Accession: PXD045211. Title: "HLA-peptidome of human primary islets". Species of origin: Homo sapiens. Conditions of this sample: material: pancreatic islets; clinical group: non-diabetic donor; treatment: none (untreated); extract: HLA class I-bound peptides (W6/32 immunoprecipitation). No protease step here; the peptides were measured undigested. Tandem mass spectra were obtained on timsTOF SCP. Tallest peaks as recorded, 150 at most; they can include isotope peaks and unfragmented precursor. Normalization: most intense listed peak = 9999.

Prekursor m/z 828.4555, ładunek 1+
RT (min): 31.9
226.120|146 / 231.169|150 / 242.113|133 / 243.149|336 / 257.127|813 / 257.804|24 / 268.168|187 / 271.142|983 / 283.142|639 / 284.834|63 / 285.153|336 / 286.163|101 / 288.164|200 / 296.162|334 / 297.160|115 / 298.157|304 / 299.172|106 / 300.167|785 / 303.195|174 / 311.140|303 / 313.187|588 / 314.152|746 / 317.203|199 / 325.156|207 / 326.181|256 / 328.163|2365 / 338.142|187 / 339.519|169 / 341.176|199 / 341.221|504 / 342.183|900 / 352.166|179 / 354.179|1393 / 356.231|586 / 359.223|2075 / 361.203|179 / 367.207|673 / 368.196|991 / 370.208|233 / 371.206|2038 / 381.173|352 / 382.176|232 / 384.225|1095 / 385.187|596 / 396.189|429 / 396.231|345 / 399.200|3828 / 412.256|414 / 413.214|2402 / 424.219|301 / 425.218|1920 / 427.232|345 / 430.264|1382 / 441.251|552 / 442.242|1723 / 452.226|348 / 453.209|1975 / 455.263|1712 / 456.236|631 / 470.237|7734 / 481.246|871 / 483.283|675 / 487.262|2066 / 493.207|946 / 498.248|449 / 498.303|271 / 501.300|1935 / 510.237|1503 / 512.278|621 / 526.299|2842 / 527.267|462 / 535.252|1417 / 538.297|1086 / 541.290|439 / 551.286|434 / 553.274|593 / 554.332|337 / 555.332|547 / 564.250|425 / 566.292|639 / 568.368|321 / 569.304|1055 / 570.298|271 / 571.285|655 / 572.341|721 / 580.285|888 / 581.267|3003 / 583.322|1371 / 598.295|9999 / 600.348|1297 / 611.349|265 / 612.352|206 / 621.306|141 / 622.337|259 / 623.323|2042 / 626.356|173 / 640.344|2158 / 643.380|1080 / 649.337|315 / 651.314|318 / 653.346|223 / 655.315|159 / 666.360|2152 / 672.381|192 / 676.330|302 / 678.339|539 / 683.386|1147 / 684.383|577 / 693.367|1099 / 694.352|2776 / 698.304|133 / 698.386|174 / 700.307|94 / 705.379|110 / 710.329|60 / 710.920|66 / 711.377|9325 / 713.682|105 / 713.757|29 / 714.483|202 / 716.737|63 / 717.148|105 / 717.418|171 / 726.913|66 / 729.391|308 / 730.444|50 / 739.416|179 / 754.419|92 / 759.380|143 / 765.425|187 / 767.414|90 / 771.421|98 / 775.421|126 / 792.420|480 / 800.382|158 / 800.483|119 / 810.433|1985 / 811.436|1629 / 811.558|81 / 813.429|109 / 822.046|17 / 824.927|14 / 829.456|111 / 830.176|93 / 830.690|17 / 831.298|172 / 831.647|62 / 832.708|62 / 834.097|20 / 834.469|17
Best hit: GQAAAAQLV
Certainty: 0.99
Other possibilities: n/a
Modified residues: none | Precursor error: -2.3 ppm | Matched intensity: 56% | Bond coverage: 7 of 8 | Protein: Disabled homolog 2-interacting protein (DAB2IP, Q5VWQ8) | Protein positions: 774-782 | Neutral mass: 827.448 Da | Stretches of unproven order: G1-Q2
Peak labels: 231.17 y2 | 257.13 b3 | 271.14 internal QAA | 285.15 internal AAAA | 300.17 a4 | 311.14 b4-NH3 | 313.19 internal AQL | 328.16 b4 | 341.22 y3-H2O | 342.18 internal QAAA | 359.22 y3 | 371.21 a5 | 384.23 internal AAQL | 399.20 b5 | 412.26 y4-H2O | 430.26 y4 | 442.24 a6 | 452.23 b6-H2O | 453.21 b6-NH3 | 470.24 b6 | 501.30 y5 | 570.30 a7 | 572.34 y6 | 580.29 b7-H2O | 581.27 b7-NH3 | 598.30 b7 | 626.36 y7-NH3 | 643.38 y7 | 683.39 a8 | 684.38 a8 isotope | 693.37 b8-H2O | 694.35 b8-NH3 | 711.38 b8 | 754.42 y8-NH3 | 810.43 parent-H2O | 811.44 parent-H2O isotope